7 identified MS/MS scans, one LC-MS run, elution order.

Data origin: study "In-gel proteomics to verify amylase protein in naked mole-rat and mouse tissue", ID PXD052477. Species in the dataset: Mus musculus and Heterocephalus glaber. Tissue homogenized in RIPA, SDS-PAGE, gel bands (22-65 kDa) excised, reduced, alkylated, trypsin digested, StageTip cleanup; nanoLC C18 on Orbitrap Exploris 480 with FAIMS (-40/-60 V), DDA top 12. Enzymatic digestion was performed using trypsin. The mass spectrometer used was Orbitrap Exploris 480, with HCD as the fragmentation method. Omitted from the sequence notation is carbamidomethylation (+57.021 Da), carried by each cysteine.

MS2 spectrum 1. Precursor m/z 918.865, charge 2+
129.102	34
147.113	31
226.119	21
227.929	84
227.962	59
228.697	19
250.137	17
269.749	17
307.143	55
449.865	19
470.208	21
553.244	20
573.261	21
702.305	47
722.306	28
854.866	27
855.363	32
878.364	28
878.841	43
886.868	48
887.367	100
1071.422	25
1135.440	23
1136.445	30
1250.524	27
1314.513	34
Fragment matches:
mz,ion
147.11,y1
307.14,y2
470.21,y3
1135.44,y9
573.26,b5
702.31,b6
129.10,y1-H2O
553.24,y4-CH4SO
1071.42,y9-CH4SO
1314.51,y11-CH4SO
886.87,parent-CH4SO^2
887.37,parent-CH4SO^2 13C
1136.45,y9 13C
Top hit: SENKNEGQDAM(ox)M(ox)YCK
Chance of being right: 0.90
Theoretical neutral mass: 1835.7124 Da; Order not shown by the fragments: S1-N5, G7-M12

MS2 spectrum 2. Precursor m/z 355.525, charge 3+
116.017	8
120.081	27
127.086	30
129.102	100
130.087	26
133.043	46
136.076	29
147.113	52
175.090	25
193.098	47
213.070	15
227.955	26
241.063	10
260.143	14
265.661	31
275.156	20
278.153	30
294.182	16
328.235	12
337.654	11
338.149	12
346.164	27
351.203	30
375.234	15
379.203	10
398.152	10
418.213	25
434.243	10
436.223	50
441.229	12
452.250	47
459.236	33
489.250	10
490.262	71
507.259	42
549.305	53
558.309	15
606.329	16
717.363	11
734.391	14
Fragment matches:
mz,ion
147.11,y1
278.15,y2
379.20,y3
436.22,y4
507.26,y5
606.33,y6
734.39,y7
459.24,b4
558.31,b5
129.10,y1-H2O
130.09,y1-NH3
260.14,y2-H2O
418.21,y4-H2O
489.25,y5-H2O
717.36,y7-NH3
441.23,b4-H2O
175.09,a2
Top hit: AMKQVAGTMK
Chance of being right: 0.99
Theoretical neutral mass: 1063.5518 Da; Order not shown by the fragments: A1-K3

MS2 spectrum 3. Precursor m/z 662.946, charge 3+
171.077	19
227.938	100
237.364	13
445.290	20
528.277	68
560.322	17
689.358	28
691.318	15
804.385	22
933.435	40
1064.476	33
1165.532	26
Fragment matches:
mz,ion
445.29,y4
560.32,y5
689.36,y6
804.39,y7
933.44,y8
1064.48,y9
1165.53,y10
Top hit: ESSDSTNTTMEDEDAKAR
Chance of being right: 0.90
Theoretical neutral mass: 1985.8120 Da; Protein's organism: Heterocephalus glaber; Order not shown by the fragments: E1-T8, A15-R18

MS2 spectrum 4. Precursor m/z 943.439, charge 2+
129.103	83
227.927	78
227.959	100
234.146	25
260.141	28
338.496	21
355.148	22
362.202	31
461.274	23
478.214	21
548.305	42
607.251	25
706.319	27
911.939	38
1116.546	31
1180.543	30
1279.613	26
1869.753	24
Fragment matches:
mz,ion
234.15,y2
362.20,y3
461.27,y4
548.31,y5
1180.54,y10
1279.61,y11
478.21,b4
607.25,b5
706.32,b6
129.10,y1-H2O
1116.55,y10-CH4SO
Top hit: MSMKEVDEQM(ox)LSVQSK
Chance of being right: 0.90
Theoretical neutral mass: 1884.8631 Da; Order not shown by the fragments: M1-K4, D7-L11, S15-K16

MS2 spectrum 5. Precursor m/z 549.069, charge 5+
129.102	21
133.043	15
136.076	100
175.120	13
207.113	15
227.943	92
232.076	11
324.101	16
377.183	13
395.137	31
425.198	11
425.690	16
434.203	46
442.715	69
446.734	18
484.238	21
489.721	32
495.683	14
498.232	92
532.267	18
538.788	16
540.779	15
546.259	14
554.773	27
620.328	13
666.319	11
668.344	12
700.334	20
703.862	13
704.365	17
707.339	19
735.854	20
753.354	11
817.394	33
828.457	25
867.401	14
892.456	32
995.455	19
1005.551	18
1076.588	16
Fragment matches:
mz,ion
707.34,y6
892.46,y8
446.73,y8^2
1005.55,y9
1076.59,y10
538.79,y10^2
620.33,y11^2
700.33,y12^2
735.85,y13^2
817.39,y14^2
666.32,b6
753.35,b7
377.18,b7^2
867.40,b8
434.20,b8^2
995.46,b9
498.23,b9^2
554.77,b10^2
129.10,y1-H2O
828.46,y8-CH4SO
668.34,y12-CH4SO^2
703.86,y13-CH4SO^2
425.20,b8-H2O^2
425.69,b8-NH3^2
489.72,b9-NH3^2
546.26,b10-NH3^2
232.08,internal-AC
324.10,internal-CY
395.14,internal-YAC
133.04,C(cam) immonium
136.08,Y immonium
704.37,y13-CH4SO^2 13C
Top hit: KDHADVSNQLYACYAIGKDVQAM(ox)K
Chance of being right: 0.99
Theoretical neutral mass: 2740.2949 Da; Order not shown by the fragments: K1-V6, G17-K18, D19-K24

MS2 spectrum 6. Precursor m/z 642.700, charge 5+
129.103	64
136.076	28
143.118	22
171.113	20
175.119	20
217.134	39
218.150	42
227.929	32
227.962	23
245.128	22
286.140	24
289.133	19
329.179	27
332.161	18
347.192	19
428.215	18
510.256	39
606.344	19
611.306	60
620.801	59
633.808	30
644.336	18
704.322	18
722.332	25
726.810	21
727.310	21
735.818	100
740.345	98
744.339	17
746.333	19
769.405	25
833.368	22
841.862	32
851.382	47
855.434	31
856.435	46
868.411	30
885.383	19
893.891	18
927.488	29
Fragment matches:
mz,ion
218.15,y2
347.19,y3
510.26,y4
611.31,y5
740.35,y6
868.41,y7
289.13,b2
735.82,b12^2
841.86,b14^2
885.38,b15^2
129.10,y1-H2O
329.18,y3-H2O
722.33,y6-H2O
851.38,y7-NH3
726.81,b12-H2O^2
727.31,b12-NH3^2
217.13,internal-PF-CO
245.13,internal-PF
332.16,internal-PFS
428.22,internal-PDSK
136.08,Y immonium
Top hit: CKLEEM(ox)GFKDTDPDSKPFSLQETYEAK
Chance of being right: 0.90
Theoretical neutral mass: 3208.4580 Da; Order not shown by the fragments: C1-K2, L3-D12, P13-D14, K16-L20, A26-K27

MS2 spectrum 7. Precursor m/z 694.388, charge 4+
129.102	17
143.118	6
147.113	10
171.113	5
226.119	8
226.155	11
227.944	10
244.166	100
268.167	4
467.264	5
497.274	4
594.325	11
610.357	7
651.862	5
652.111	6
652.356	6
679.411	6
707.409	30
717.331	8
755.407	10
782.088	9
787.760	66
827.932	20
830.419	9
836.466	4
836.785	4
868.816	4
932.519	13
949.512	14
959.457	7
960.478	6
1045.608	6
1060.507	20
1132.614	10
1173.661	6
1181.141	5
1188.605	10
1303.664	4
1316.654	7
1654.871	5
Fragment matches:
mz,ion
147.11,y1
244.17,y2
960.48,y8
1303.66,y11
949.51,y16^2
836.47,y22^3
868.82,y23^3
651.86,y23^4
171.11,b2
268.17,b3
129.10,y1-H2O
226.16,y2-H2O
1654.87,y14-H2O
143.12,a2
467.26,internal-QIPQ
497.27,internal-PGLTQ
594.33,internal-PPGLTQ
610.36,internal-PGLTQI
652.11,y23^4 13C
652.36,y23^4 13C2
Top hit: VAPPGLTQIPQIQKTEISFRPNDPK
Chance of being right: 0.90
Theoretical neutral mass: 2773.5127 Da; Protein's organism: Mus musculus; Order not shown by the fragments: V1-A2, P4-I9, P10-K14, T15-I17, S18-D23